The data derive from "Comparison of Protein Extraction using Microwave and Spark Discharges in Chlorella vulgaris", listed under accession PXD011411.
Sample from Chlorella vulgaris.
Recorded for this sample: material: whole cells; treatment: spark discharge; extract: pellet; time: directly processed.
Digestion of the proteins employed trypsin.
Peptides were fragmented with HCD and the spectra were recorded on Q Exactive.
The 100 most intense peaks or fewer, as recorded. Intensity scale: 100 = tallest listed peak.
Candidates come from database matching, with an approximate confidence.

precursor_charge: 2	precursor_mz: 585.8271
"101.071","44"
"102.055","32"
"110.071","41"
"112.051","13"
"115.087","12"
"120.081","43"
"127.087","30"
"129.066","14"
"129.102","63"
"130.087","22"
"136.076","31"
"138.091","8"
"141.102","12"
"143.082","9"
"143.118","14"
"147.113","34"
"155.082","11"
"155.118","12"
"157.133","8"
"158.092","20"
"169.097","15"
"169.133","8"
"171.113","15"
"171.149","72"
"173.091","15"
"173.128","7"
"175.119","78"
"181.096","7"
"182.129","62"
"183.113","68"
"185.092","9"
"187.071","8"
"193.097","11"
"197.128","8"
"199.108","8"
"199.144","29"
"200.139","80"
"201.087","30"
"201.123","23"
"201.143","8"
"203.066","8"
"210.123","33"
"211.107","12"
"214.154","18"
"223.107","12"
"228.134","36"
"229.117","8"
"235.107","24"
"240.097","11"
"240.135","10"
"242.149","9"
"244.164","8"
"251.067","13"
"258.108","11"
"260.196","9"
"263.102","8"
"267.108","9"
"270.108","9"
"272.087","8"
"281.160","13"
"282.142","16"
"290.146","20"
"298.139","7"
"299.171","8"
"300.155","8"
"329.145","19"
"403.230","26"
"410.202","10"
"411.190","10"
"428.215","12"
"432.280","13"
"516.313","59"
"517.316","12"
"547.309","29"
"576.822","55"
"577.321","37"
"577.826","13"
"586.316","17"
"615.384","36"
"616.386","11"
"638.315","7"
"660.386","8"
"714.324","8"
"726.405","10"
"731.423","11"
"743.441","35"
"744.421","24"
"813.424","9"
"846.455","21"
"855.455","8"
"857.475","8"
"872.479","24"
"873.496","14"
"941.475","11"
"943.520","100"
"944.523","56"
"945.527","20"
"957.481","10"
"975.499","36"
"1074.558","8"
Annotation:
- y8+, 943.520
- a2+, 200.139
- y1+, 175.119
- y4+, 516.313
- y8+ M+1, 944.523
- precursor-H2O++, 576.822
- a1+, 101.071
- precursor-H2O++ M+1, 577.321
- b2+, 228.134
- y5+, 615.384
- y6+, 743.441
- b2-H2O+, 210.123
- imm. E, 102.055
- y3+, 403.230
- y7+, 872.479
- y2+, 290.146
- y1-NH3+, 158.092
- y8+ M+2, 945.527
- internal-AEQ, 329.145
- b3-NH3+, 282.142
- precursor-H2O++ M+2, 577.826
- b3-H2O+, 281.160
- y4+ M+1, 517.316
- b2-NH3+, 211.107
- b4+, 428.215
- y5+ M+1, 616.386
- b4-H2O+, 410.202
- b4-NH3+, 411.190
- a2+ M+1, 201.143
- internal-VAE, 300.155
- b3+, 299.171
- y7-NH3+, 855.455
- b6-NH3+, 638.315
Candidates: {"QVAEQVLIDR": "almost certain"}
Calculated monoisotopic mass: 1169.6404 Da
Precursor mass error: -0.7 ppm
Intensity explained: 45%
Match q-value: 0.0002
From protein: PsbP C-terminal domain-containing protein (D9Q98_009025, A0A9D4YTH4)
Position in protein: 137-146
Organism: Chlorella vulgaris
Observed mass: 1169.640 Da
Order not fixed by the main ion series: Q1-V2